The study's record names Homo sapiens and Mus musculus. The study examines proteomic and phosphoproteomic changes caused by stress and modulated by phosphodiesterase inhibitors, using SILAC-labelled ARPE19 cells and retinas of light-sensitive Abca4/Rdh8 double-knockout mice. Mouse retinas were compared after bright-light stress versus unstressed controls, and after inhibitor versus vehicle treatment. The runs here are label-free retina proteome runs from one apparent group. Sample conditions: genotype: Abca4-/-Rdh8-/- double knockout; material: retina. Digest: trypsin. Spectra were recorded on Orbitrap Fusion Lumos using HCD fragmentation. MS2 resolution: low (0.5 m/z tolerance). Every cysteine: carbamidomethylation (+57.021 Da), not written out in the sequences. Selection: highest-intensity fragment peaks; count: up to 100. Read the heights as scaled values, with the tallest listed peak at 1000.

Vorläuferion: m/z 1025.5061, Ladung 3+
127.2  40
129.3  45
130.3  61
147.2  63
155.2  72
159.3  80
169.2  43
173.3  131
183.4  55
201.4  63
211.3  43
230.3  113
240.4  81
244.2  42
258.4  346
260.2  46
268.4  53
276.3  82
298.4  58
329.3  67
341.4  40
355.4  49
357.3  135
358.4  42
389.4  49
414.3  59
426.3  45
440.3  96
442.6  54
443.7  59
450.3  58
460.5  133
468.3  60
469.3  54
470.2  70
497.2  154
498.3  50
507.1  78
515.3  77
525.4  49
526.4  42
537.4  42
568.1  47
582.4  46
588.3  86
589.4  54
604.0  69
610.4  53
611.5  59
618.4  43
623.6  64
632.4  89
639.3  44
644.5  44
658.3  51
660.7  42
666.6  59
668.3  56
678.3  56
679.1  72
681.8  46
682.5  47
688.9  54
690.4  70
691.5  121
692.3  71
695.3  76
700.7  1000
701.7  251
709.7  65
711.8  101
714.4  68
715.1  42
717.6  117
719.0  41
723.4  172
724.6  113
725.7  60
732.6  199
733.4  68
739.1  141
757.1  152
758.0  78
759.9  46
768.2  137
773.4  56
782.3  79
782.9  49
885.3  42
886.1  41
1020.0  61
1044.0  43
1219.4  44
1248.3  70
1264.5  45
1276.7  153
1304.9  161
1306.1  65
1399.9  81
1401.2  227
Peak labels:
147.2,y1 +K
276.3,y2 +E
389.4,y3 +L
460.5,y4 +A
588.3,y5 +Q
717.6,y6 +E
1399.9,y13
700.7,y13(2+)
757.1,y14(2+) +L
201.4,b2 +SL
258.4,b3 +G
355.4,b4 +P
525.4,b6 +LG
582.4,b7 +G
732.6,b16(2+)
183.4,b2-H2O
240.4,b3-H2O
723.4,b16-H2O(2+)
173.3,a2
230.3,a3
159.3,W immonium
Assignment: SLGPLGGGGQTWEGSGVLPCVGTPAEQALEK with a sodium ion in place of a proton (+21.982 Da) (unlocalised)
Chance of being right: 90%
Measured neutral mass: 3073.496 Da